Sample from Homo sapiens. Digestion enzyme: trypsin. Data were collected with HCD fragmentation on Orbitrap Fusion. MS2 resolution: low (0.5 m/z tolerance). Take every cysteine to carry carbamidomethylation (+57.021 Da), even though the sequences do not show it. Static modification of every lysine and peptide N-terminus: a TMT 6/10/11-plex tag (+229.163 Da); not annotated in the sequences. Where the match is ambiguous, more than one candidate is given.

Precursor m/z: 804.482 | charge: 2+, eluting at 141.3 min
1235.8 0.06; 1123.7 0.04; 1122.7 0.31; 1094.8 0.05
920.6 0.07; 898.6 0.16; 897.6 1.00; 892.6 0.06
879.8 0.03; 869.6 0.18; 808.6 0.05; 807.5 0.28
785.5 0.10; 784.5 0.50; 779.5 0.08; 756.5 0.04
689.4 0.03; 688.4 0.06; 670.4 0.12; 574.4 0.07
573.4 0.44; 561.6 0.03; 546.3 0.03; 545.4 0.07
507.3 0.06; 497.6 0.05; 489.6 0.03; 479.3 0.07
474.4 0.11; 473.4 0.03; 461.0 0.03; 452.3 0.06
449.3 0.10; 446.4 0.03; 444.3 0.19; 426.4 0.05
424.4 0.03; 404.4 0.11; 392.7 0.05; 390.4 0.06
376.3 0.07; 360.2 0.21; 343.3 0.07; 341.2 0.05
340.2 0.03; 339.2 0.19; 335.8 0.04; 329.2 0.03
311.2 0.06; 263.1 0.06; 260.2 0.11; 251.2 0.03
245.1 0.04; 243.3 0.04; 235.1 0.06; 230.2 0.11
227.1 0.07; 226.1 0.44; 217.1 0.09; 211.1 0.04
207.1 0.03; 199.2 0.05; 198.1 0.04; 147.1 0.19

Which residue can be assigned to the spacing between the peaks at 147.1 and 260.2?
The interval measures 113.1 and matches leucine or isoleucine (L/I), residue mass 113.1.

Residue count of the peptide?
Its length is 12 residues.

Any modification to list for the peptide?
Modifications to report: none.

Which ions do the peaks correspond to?
y1 = 147.1, y2-NH3 = 243.3, y2 = 260.2, b1 = 343.3, b2-H2O = 426.4, b2 = 444.3, b4 = 670.4, a5 = 756.5, b5 = 784.5, b5 iso1 = 785.5, y7-NH3 = 807.5, y7-NH3 iso1 = 808.6, a6 = 869.6, b6 = 897.6, b6 iso1 = 898.6, y8-H2O = 920.6, b8 = 1122.7, b8 iso1 = 1123.7, b9 = 1235.8

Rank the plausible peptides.
ITPENLPQILLQ (99%)

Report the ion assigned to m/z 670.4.
At m/z 670.4 the ion is b4, which denotes the first 4 residues (ITPE), charge 1+.

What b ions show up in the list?
b1, b2, b4, b5, b6, b8 and b9.